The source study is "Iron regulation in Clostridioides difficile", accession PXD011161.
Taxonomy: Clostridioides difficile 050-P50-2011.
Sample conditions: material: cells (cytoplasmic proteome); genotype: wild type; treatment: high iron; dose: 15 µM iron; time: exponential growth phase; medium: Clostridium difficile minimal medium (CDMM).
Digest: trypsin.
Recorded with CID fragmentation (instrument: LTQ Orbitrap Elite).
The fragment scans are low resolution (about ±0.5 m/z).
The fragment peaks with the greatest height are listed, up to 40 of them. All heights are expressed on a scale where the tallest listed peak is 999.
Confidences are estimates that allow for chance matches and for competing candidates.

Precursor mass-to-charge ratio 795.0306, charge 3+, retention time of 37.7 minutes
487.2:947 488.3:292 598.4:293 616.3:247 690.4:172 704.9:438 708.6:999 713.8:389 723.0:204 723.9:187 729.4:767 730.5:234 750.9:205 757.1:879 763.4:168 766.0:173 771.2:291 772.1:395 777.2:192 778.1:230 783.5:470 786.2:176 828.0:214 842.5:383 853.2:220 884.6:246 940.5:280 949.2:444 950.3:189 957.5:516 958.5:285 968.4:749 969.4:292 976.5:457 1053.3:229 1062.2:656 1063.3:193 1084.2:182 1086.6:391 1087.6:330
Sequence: DTTDKEYDSNKEDIIEPENK, confident, 99%
Modified residues: none
Monoisotopic mass: 2382.0711 Da
Share of listed intensity explained: 75%
Bond coverage: 12 of 19
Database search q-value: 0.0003
Precursor neutral mass: 2382.070 Da
Fragment ions: 708.6 y12²⁺ | 487.2 y4 | 757.1 y19³⁺ or y13-H2O²⁺ | 729.4 y6 | 968.4 b8 | 1062.2 b18²⁺ | 957.5 y8 | 976.5 y16²⁺ | 949.2 b16²⁺ | 704.9 b12-H2O²⁺ | 1086.6 y9 | 713.8 b12²⁺ | 842.5 y7 | 1087.6 y9+i | 488.3 y4+i | 969.4 b8+i | 771.2 b13²⁺ | 958.5 y8+i | 616.3 y5 | 884.6 b15²⁺ | 730.5 y6+i | 828.0 b14²⁺ | 1084.2 y18²⁺ | 766.0 y13²⁺ | 690.4 b6